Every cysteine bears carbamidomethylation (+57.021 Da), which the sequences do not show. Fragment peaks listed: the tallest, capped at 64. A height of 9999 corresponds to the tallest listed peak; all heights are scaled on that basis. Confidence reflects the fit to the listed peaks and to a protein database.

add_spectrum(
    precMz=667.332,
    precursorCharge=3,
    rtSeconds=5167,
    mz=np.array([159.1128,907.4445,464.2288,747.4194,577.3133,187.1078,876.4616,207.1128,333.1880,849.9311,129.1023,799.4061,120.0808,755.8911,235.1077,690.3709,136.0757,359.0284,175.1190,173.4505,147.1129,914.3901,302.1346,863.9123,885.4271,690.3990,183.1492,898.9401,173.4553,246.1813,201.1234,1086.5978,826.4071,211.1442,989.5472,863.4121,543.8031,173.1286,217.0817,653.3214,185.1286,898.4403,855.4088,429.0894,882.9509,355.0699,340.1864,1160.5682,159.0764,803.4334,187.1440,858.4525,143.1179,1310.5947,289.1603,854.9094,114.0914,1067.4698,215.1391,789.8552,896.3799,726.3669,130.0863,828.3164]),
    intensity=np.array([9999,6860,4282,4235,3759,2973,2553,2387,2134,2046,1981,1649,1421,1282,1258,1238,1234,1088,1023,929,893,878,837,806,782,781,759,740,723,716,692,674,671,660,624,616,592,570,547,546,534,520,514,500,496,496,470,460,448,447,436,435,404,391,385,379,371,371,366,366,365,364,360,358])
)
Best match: unknown

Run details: Organisms in this study: Sulfurospirillum multivorans and Sulfurospirillum cavolei NBRC 109482. Recorded for this sample: material: cells; extract: crude extract, short SDS gel cleanup. Protease used: trypsin. The measurements used Orbitrap Fusion as the mass spectrometer and HCD for fragmentation.